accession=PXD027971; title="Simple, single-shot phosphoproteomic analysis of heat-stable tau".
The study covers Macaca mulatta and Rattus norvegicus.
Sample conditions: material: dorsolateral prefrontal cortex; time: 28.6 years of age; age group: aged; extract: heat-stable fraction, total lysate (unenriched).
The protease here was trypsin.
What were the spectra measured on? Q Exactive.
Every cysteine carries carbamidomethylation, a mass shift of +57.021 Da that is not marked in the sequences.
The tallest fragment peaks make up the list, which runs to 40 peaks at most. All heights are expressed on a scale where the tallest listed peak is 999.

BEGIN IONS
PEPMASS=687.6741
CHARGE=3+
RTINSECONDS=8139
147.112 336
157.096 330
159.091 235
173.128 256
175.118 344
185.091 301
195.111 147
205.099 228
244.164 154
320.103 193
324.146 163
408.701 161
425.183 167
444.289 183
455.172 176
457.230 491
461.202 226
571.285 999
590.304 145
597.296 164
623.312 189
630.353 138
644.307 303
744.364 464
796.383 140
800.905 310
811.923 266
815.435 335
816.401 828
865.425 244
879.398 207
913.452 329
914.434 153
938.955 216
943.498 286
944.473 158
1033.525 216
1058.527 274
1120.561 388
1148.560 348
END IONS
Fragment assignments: none made
Top hit: no confident match
Neutral mass: 2060.000 Da